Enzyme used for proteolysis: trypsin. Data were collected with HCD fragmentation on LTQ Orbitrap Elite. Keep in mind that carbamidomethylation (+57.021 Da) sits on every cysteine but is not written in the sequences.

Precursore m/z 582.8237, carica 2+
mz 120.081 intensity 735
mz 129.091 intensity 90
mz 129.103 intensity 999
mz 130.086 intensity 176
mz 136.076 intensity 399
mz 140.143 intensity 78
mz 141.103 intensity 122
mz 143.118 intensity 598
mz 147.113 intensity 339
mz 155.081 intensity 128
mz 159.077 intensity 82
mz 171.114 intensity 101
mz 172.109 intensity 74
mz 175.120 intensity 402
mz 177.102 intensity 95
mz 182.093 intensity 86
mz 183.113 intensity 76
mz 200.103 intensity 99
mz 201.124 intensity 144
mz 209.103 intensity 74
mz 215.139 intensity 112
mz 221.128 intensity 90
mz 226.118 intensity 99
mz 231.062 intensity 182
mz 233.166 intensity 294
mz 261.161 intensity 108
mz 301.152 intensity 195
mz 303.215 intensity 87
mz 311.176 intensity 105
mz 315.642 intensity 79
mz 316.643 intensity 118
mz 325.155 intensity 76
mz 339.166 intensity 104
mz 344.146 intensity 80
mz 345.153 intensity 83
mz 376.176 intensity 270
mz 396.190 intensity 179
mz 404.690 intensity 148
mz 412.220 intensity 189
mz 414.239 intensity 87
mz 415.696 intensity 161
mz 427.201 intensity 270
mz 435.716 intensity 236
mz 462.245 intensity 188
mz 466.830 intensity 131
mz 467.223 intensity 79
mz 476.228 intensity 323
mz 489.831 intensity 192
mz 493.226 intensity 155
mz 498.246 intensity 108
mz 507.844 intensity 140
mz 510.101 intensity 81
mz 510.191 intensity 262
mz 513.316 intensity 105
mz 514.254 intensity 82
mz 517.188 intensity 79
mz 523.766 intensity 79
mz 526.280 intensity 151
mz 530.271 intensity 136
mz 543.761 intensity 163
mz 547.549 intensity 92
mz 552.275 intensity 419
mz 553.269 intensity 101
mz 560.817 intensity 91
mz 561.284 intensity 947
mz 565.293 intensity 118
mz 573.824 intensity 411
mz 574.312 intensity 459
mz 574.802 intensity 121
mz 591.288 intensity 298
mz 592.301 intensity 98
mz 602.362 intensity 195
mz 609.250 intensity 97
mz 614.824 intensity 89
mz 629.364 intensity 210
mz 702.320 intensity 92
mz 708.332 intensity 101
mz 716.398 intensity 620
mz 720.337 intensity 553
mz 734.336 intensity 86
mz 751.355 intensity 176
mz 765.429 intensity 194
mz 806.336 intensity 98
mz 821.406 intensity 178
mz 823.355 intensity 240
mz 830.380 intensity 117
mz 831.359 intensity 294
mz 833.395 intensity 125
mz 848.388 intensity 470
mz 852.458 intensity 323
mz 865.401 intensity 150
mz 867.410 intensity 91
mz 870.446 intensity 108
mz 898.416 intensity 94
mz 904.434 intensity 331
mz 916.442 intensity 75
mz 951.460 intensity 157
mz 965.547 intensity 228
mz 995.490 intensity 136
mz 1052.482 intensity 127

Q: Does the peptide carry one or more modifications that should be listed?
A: No modification to report.

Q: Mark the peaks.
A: y1-H2O = 129.103; y1-NH3 = 130.086; imm(Y) = 136.076; y1 = 147.113; a2 = 172.109; b2-H2O = 182.093; b2 = 200.103; y2 = 303.215; y4-H2O = 513.316; prec-H2O++ = 573.824; prec-NH3++ = 574.312; y5 = 602.362; y6 = 765.429; y7 = 852.458; y8 = 965.547

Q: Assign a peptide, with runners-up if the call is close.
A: QALSYAIDRK (prob. 0.99)

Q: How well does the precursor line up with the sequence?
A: The calculated m/z equals 582.8222; accordingly, the error equals +2.6 ppm.